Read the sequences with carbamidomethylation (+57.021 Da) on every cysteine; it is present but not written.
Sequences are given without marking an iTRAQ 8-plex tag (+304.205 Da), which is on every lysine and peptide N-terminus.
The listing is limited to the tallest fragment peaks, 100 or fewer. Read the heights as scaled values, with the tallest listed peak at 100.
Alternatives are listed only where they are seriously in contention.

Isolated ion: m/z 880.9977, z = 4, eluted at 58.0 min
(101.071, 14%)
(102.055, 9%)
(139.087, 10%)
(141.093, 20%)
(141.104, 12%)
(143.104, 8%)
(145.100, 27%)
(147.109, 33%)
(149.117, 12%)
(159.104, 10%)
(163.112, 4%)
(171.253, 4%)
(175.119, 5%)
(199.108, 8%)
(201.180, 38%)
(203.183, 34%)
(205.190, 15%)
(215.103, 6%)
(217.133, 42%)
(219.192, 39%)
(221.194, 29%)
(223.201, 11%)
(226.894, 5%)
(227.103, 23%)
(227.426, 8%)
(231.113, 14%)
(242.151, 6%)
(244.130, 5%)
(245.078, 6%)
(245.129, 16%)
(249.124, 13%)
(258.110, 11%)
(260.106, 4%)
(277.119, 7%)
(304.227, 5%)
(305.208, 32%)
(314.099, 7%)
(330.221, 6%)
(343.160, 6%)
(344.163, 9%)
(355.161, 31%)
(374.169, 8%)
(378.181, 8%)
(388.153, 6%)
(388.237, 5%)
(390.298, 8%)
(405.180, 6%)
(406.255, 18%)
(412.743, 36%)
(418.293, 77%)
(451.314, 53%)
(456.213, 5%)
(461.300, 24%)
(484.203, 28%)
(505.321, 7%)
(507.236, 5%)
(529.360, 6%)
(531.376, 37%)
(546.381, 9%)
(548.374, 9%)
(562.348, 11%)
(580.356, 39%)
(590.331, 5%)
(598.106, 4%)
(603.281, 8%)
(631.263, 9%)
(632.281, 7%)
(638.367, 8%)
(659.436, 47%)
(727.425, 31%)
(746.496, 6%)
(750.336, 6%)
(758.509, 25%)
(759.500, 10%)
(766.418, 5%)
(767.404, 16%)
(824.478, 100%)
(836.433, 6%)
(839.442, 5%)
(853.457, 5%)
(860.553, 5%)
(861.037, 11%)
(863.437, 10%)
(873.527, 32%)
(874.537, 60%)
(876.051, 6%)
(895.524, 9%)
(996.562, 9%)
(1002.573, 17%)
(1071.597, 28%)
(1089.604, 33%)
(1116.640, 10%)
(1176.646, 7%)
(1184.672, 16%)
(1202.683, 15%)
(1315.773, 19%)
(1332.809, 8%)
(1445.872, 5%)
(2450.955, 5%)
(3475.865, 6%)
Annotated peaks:
101.071: imm Q
102.055: imm E
199.108: internal PE-CO
215.103: internal VD
217.133: internal PF-CO
227.103: internal PE
231.113: internal FT-H2O
242.151: internal LQ
245.078: internal DE
245.129: internal PF
249.124: internal FT
277.119: internal EF
343.160: internal QVD
355.161: internal PEQ
374.169: internal PFE
390.298: a1
412.743: y4(2+)
418.293: b1
451.314: y1
484.203: internal PEQE
531.376: b2
562.348: y2-H2O
580.356: y2
659.436: b3
727.425: y3
758.509: b4
824.478: y4
873.527: b5
874.537: b10(2+)
895.524: y5
996.562: y6
1002.573: b6
1071.597: b7-H2O
1089.604: b7
1184.672: b8-H2O
1202.683: b8
1315.773: b9
Candidate: LLQVDESIIKPEQEFFTAPFEK
Assignment confidence: high
Order not fixed by the main ion series: P11-F16

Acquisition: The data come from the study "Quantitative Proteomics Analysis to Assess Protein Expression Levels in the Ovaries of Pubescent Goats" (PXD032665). This sample is of Capra hircus origin. Conditions of this sample: strain: Anhui white goat; material: ovary; itraq mix: prepubertal and pubertal ovaries. Protease for the digest: trypsin. Recorded on Q Exactive HF.